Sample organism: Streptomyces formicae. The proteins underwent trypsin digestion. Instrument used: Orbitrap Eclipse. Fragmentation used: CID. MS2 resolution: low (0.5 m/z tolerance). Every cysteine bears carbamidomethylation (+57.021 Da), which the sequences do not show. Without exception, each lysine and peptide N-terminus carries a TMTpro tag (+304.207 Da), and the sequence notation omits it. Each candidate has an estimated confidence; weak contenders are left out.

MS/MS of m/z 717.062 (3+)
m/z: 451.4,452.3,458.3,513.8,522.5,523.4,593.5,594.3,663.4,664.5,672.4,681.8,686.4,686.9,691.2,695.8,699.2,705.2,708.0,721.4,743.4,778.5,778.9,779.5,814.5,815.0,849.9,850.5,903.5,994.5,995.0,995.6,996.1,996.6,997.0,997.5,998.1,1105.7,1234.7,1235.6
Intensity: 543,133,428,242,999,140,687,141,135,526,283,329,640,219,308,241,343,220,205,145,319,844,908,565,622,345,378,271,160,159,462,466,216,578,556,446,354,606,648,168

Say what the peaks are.
451.4: y1; 452.3: y1 isotope; 522.5: y2; 523.4: y2 isotope; 593.5: y3; 594.3: y3 isotope; 664.5: y4; 686.4: b10^2+; 721.4: y5; 743.4: b12^2+; 778.5: y6; 778.9: b13^2+; 814.5: b14^2+; 849.9: b15^2+; 903.5: b6; 1105.7: b8; 1234.7: b9; 1235.6: b9 isotope

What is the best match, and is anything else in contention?
LELTAASDEHGGAAAK (0.99)